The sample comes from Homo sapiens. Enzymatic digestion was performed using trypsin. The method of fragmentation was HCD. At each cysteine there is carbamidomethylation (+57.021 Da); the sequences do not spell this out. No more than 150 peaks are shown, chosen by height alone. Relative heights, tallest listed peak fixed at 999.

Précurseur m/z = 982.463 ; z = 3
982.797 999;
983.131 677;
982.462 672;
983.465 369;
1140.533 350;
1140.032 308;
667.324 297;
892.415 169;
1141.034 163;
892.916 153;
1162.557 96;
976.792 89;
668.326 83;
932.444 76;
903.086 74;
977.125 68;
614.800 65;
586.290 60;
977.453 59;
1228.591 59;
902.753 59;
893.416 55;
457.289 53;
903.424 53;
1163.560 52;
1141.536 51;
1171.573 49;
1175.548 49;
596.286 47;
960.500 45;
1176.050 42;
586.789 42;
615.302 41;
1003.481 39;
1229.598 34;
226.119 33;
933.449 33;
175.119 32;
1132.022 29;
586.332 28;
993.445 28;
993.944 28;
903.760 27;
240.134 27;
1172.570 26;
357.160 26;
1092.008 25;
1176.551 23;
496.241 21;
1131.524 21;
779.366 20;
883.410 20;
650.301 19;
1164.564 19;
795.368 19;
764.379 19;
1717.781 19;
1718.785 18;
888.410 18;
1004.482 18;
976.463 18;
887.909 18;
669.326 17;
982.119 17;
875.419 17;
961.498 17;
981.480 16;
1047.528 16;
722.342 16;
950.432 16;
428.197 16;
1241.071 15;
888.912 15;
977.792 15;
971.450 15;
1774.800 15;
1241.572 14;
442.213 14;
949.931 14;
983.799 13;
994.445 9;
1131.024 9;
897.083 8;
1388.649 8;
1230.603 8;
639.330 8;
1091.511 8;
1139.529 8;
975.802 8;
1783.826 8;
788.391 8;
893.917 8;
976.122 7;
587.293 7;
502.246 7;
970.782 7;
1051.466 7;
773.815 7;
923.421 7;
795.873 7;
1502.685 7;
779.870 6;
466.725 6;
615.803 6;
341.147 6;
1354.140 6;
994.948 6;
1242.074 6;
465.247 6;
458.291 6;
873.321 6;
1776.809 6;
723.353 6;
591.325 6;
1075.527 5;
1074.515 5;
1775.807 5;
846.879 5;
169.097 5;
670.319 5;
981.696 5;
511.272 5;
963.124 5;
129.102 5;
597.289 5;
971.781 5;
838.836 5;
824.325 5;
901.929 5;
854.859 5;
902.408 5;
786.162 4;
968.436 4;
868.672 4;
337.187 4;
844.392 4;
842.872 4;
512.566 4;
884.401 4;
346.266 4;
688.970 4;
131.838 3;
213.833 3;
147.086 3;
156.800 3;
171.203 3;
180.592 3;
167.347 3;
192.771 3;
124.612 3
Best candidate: (-17.03)-QKPQMAPPVSDPENSQGPAAGSSDEPGKR
How sure: confident, 99%
Mods: cyclisation to pyroglutamate on the N-terminus | Calculated monoisotopic mass: 2944.3621 Da | Share of listed intensity explained: 96% | Source protein: Cell division cycle-associated protein 2 (CDCA2, Q69YH5) | Position in protein: 946-974 | Taxon: Homo sapiens
Fragment assignments: {"169.097": "b3++", "175.119": "y1", "226.119": "int. PQ", "240.134": "b2", "337.187": "b3", "341.147": "int. PEN", "357.160": "int. PQM", "428.197": "int. PQMA", "457.289": "y4", "458.291": "y4 13C", "465.247": "b4", "466.725": "y9++", "496.241": "int. PPVSD", "502.246": "y10++", "586.290": "y12++", "586.332": "y5", "586.789": "y12++ 13C", "587.293": "y12++ 13C2", "596.286": "b5", "597.289": "b5 13C", "614.800": "y13++", "615.302": "y13++ 13C", "615.803": "y13++ 13C2", "639.330": "a6", "650.301": "b6-NH3", "667.324": "b6", "668.326": "b6 13C", "669.326": "b6 13C2", "670.319": "y14-NH3++", "722.342": "y15++", "764.379": "b7", "779.366": "y16++", "779.870": "y16++ 13C", "788.391": "y7", "795.368": "b15++", "795.873": "b15++ 13C", "875.419": "y8", "883.410": "y18-H2O++", "887.909": "b17++", "888.410": "b17++ 13C", "888.912": "b17++ 13C2", "892.415": "y18++", "892.916": "y18++ 13C", "893.416": "y18++ 13C2", "893.917": "y18++ 13C3", "902.753": "y27+++", "903.086": "y27+++ 13C", "903.424": "y27+++ 13C2", "903.760": "y27+++ 13C3", "932.444": "y9", "933.449": "y9 13C", "949.931": "y19++", "950.432": "y19++ 13C", "960.500": "b9", "961.498": "b9 13C", "976.463": "precursor-H2O+++", "976.792": "precursor-NH3+++", "977.125": "precursor-NH3+++ 13C", "977.453": "precursor-NH3+++ 13C2", "977.792": "precursor-NH3+++ 13C3", "982.462": "precursor+++", "982.797": "precursor+++ 13C", "983.131": "precursor+++ 13C2", "983.465": "precursor+++ 13C3", "993.445": "y20++", "993.944": "y20++ 13C", "994.445": "y20++ 13C2", "994.948": "y20++ 13C3", "1003.481": "y10", "1004.482": "y10 13C", "1047.528": "b10", "1074.515": "y11", "1075.527": "y11 13C", "1091.511": "y22++", "1131.024": "y23-H2O++", "1131.524": "y23-NH3++", "1132.022": "y23-NH3++ 13C", "1140.032": "y23++", "1140.533": "y23++ 13C", "1141.034": "y23++ 13C2", "1141.536": "y23++ 13C3", "1162.557": "b11", "1163.560": "b11 13C", "1164.564": "b11 13C2", "1171.573": "y12", "1172.570": "y12 13C", "1175.548": "y24++", "1176.050": "y24++ 13C", "1176.551": "y24++ 13C2", "1228.591": "y13", "1229.598": "y13 13C", "1230.603": "y13 13C2", "1241.071": "y25++", "1241.572": "y25++ 13C", "1242.074": "y25++ 13C2", "1388.649": "b13", "1502.685": "b14", "1717.781": "b16", "1718.785": "b16 13C", "1774.800": "b17", "1775.807": "b17 13C", "1776.809": "b17 13C2", "1783.826": "y18"}